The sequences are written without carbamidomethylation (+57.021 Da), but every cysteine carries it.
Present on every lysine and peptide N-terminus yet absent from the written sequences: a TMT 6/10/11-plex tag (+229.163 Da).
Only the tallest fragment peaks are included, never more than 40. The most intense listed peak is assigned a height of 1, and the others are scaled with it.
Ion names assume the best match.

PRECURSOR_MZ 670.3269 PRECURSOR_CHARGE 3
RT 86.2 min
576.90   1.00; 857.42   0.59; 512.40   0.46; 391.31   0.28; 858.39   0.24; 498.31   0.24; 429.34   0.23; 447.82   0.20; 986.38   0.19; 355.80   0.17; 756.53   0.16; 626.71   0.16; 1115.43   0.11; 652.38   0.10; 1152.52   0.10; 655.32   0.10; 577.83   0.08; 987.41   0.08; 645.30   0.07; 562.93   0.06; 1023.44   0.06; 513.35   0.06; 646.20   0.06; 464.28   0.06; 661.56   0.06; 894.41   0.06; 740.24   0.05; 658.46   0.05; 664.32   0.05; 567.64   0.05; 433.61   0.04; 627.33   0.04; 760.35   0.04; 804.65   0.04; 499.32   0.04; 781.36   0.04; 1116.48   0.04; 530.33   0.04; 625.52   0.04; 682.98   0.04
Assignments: 530.33: y4+; 645.30: y5+ +D; 760.35: y6+ +D; 857.42: y7+ +P; 429.34: y7++; 986.38: y8+ +E; 1115.43: y9+ +E; 756.53: y13++; 498.31: b2+ +MH; 355.80: b4++ +PD; 781.36: b5+ +A; 391.31: b5++; 894.41: b6+ +L; 447.82: b6++; 1023.44: b7+ +E; 512.40: b7++; 1152.52: b8+ +E; 576.90: b8++; 625.52: b9++ +P; 682.98: b10++ +D; 740.24: b11++ +D; 626.71: b14+++ +QNR; 627.33: y5-H2O+; 664.32: precursor-H2O+++; 499.32: b2+ M+1; 858.39: y7+ M+1; 987.41: y8+ M+1; 1116.48: y9+ M+1
First choice: MHPDALEEPDDQNRI
Confidence in the match: 99%
Formula: C81[13C]4H134N23[15N]O30S | Theoretical neutral mass: 2007.9523 Da | Share of listed intensity explained: 86% | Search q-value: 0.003 | Specificity: one end was not made by the enzyme | Order taken from the database: M1-H2, P3-D4, Q12-R14

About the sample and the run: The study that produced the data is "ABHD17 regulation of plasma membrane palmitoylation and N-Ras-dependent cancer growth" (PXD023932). This one is from Homo sapiens. Sample details: strain: OCI-AML3; material: cells. Digestion: trypsin. Fragmentation used: CID. Fragment masses are of low resolution, good to about 0.5 m/z.